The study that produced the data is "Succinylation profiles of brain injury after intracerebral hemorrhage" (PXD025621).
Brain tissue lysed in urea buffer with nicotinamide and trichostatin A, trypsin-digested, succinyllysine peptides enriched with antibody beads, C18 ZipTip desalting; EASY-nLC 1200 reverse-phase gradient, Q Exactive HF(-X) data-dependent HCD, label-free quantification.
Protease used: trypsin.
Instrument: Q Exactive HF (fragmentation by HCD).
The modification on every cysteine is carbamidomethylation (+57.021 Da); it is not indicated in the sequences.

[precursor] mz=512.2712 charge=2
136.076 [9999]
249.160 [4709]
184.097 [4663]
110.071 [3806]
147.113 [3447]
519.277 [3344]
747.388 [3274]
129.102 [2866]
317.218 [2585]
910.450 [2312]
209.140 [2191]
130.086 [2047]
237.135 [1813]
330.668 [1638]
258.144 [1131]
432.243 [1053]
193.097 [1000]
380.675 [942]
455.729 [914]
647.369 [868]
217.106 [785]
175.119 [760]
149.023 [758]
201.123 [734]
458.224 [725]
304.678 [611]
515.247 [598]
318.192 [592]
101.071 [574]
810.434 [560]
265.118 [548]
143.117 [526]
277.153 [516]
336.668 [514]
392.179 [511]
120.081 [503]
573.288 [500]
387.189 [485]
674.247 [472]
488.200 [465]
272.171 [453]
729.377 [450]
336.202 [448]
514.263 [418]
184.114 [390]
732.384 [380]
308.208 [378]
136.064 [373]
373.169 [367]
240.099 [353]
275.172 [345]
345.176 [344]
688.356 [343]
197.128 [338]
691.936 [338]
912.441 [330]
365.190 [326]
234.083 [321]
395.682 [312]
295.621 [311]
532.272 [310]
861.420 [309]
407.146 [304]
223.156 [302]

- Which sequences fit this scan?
  IYK[Succinyl]SDGIK (confident)

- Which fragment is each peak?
  - 129.10: y1-H2O
- 130.09: y1-NH3
- 136.08: immonium Y
- 147.11: y1
- 249.16: a2
- 277.15: b2
- 317.22: y3
- 365.19: y6-H2O++
- 373.17: int SDGI
- 392.18: int YK[Succinyl]
- 432.24: y4
- 455.73: y7++
- 488.20: int K[Succinyl]SDG
- 519.28: y5
- 729.38: y6-H2O
- 747.39: y6
- 910.45: y7

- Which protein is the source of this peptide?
  ADP/ATP translocase 2 (Slc25a5, P51881), residues 164 to 171.

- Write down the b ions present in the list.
  b2.